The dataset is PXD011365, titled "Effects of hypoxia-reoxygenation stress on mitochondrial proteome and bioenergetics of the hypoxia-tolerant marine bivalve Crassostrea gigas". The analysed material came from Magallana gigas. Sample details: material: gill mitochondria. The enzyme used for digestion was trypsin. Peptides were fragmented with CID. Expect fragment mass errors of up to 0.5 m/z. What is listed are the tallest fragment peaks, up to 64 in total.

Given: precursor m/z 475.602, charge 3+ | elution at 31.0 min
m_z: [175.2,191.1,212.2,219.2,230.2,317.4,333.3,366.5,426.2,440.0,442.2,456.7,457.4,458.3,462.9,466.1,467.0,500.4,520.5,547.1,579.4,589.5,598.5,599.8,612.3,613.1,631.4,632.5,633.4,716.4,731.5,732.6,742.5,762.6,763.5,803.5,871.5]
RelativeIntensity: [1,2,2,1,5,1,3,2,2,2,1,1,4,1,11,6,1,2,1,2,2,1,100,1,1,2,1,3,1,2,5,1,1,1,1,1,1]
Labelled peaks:
333.3  y3
871.5  y7
500.4  y8 2+
598.5  y10 2+
230.2  b2
212.2  b2-H2O
Proposed peptide: TKPVKEYVFGTR - very strong
Chemical formula: C66H105N17O18
Monoisotopic mass: 1423.7823 Da
Backbone bonds with an ion: 4 of 11
Source protein: Uncharacterized protein (CGI_10024352, K1PZT9)
Residues: 66-77
Species: Magallana gigas
Precursor neutral mass: 1423.784 Da
Order taken from the database: T1-K2, P3-V4, E6-F9, G10-R12